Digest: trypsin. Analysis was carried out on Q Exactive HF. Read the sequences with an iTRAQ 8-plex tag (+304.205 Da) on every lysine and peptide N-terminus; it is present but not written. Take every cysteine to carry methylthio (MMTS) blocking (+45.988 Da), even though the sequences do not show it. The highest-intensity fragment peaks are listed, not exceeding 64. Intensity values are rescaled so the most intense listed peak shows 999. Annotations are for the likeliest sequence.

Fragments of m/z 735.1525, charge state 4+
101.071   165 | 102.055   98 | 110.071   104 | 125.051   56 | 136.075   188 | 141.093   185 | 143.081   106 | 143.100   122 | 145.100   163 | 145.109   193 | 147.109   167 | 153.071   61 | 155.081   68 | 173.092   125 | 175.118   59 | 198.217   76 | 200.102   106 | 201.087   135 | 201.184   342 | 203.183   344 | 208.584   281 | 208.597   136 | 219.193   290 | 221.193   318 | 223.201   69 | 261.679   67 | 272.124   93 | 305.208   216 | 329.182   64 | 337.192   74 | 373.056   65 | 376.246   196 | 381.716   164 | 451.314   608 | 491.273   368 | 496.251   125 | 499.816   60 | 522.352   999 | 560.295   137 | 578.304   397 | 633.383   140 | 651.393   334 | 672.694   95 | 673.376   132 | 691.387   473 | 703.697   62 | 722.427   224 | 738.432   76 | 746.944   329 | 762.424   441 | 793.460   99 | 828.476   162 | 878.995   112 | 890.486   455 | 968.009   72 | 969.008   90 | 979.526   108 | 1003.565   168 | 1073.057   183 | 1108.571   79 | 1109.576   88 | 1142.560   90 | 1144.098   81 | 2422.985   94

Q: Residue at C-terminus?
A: It is lysine (K).

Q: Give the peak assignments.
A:
451.314,y1 +K
522.352,y2 +A
261.679,y2++
651.393,y3 +E
722.427,y4 +A
793.460,y5 +A
979.526,y7 +GE
968.009,y13++
376.246,b1 +A
491.273,b2 +N[Deamidated]
578.304,b3 +S
691.387,b4 +L
762.424,b5 +A
890.486,b6 +Q
1003.565,b7 +L
746.944,b9++ +GK
828.476,b10++ +Y
878.995,b11++ +T
1073.057,b15++
1108.571,b16++ +A
1144.098,b17++ +A
633.383,y3-H2O
560.295,b3-H2O
673.376,b4-H2O
738.432,b9-NH3++
143.081,int(AA)
173.092,int(EA-CO)
200.102,int(AQ)
201.087,int(EA)
101.071,Imm-Q
102.055,Imm-E
136.075,Imm-Y
305.208,tag ion

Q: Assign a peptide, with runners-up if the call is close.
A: AN[Deamidated]SLAQLGKYTSDGEAAEAK, almost certain, 99%

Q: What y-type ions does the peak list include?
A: y1, y2, y3, y4, y5, y7 and y13.

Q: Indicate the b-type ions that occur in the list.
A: b1, b2, b3, b4, b5, b6, b7, b9, b10, b11, b15, b16 and b17.

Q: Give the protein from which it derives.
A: Fructose-bisphosphate aldolase (CFC21_064851, A0A2P1E8S4), residues 356 to 375 (not unique: other genes encoding it, 1).